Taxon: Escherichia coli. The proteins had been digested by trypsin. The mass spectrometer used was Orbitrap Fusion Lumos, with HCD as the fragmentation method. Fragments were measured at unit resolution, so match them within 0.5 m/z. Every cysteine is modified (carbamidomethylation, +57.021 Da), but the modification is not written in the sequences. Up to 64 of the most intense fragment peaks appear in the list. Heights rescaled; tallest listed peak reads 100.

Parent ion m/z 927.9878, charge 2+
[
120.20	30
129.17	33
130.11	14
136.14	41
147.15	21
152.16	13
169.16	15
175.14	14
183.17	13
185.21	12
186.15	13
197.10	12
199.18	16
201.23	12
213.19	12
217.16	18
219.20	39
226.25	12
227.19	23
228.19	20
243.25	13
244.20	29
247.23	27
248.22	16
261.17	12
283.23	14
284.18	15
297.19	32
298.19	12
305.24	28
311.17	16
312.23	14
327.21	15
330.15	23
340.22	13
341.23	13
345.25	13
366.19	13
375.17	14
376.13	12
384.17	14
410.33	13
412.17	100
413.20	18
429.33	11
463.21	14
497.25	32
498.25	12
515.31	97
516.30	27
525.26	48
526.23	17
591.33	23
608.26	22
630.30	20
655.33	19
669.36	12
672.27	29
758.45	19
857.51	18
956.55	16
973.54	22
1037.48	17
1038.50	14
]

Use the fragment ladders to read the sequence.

A neutral mass of 1853.961 Da follows from the precursor at m/z 927.9878 with charge 2+.

y series (read from the C-terminus; start 19.018, water plus a proton):
y1 147.15: +128.13 = K/Q
y2 248.22: +101.07 = T
y3 305.24: +57.02 = G
y5 515.31: +210.07 = a mass that would fit L/I + P
y6 630.30: +114.99 = D
y7 758.45: +128.15 = K/Q
y8 857.51: +99.06 = V
y9 956.55: +99.04 = V
Last y -> MH+ (whole peptide): 898.42 = an unresolved gap

The b series is read from the N-terminus and starts from a proton (1.007):
b2 169.16: +168.15 = a mass that would fit A + P
b3 297.19: +128.03 = K/Q
b4 412.17: +114.98 = D
b5 525.26: +113.09 = L/I
b6 672.27: +147.01 = tentatively F, or M(+15.99)

Across the two ladders, b 672.27 to the complement of y 956.55: 227.16 = a mass that would fit A + R, or K/Q + V, or L/I + N

Sequence with mass gaps: [gap 168.15](K/Q)DL[gap 147.01][gap 227.16]VV(K/Q)D[gap 210.07]GT(K/Q). L is written for L/I.

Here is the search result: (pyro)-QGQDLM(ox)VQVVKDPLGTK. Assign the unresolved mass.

168.15 = (pyro)-QG (calculated 168.053)
147.01 = M(ox) (calculated 147.035)
227.16 = VQ (calculated 227.127)
210.07 = PL (calculated 210.137)
Its calculated mass is 1853.956 Da, and the precursor gives 1853.961.

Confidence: 0.99
Assignments: 129.17 y1-H2O; 147.15 y1; 169.16 b2; 248.22 y2; 297.19 b3; 305.24 y3; 384.17 a4; 412.17 b4; 413.20 b4 isotope; 429.33 y8++; 497.25 a5; 515.31 y5; 516.30 y5 isotope; 525.26 b5; 526.23 b5 isotope; 630.30 y6; 655.33 b6-NH3; 672.27 b6; 758.45 y7; 857.51 y8; 956.55 y9